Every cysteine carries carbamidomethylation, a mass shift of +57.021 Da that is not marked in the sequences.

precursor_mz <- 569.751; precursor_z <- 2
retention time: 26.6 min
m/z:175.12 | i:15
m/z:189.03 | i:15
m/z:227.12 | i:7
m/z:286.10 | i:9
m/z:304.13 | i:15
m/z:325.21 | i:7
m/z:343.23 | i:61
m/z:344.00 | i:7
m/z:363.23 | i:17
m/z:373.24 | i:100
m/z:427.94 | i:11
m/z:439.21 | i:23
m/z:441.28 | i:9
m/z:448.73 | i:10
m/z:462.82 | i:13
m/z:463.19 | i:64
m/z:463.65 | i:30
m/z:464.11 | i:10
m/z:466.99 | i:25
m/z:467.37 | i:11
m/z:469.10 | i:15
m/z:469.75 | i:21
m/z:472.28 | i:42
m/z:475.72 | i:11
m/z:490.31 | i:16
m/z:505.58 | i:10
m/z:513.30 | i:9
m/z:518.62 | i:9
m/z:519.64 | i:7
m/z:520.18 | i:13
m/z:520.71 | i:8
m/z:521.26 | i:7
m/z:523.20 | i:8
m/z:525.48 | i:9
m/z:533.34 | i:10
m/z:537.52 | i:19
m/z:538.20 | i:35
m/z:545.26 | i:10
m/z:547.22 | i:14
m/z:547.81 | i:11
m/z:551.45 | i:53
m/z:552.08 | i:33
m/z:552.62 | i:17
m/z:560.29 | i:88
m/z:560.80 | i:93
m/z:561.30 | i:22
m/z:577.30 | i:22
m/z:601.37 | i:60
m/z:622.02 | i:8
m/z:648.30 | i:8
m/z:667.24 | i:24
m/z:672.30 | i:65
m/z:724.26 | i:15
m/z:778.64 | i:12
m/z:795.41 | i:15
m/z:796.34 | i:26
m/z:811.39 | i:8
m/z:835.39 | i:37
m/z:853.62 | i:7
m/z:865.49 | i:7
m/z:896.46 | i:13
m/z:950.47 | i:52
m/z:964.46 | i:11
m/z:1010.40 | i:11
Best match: STDYAEEPAR
Match probability: 0.99
Also possible: none in contention
Elemental formula: C47H71N13O20; Monoisotopic mass: 1137.4938 Da; Explained intensity: 43%; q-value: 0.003; Protein: Acetyl-CoA carboxylase (AB1Y20_014521, A0AB34IBJ9); Observed mass: 1137.487 Da; Termini: one end was not made by the enzyme; Residues the ladder does not order: S1-T2, P8-A9
Peak identities: y1 = 175.12, b2 = 189.03, b3-H2O = 286.10, b3 = 304.13, y3-H2O = 325.21, y3 = 343.23, a4 = 439.21, y4 = 472.28, y8(2+) = 475.72, b5-H2O = 520.18, b5 = 538.20, p-H2O(2+) = 560.80, y5 = 601.37, b6 = 667.24, y6 = 672.30, b7 = 796.34, y7 = 835.39, a8 = 865.49, y8 = 950.47, b9 = 964.46

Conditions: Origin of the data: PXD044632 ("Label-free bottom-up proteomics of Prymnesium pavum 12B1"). Derived from Prymnesium parvum. Recorded for this sample: strain: 12B1; material: lyophilized cell pellet; extract: tryptic peptides (urea/SDS lysate). Peptides were generated by digestion with trypsin. Run on Orbitrap Fusion, fragmented with CID. Fragment m/z values are accurate only to about 0.5.